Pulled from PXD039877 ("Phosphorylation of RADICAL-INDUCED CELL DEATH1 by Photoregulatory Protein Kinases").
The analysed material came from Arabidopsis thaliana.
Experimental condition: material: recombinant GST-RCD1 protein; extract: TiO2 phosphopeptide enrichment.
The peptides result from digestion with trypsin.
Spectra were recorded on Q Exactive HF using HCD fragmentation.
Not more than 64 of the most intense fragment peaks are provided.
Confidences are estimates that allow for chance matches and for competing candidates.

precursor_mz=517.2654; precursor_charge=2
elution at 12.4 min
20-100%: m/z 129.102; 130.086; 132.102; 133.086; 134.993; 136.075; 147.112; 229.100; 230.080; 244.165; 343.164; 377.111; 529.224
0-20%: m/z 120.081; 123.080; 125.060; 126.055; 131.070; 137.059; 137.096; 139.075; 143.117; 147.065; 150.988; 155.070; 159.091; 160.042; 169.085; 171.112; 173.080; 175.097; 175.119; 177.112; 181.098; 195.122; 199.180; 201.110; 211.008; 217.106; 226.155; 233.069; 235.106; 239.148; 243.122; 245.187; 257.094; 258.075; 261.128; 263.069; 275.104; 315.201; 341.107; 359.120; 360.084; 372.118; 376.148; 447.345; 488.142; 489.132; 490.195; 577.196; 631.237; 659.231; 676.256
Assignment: VAENDM(ox)LLI, probability 80%
Peak assignments:
132.102  y1
143.117  a2
171.112  b2
245.187  y2
529.224  b5
659.231  b6-NH3
676.256  b6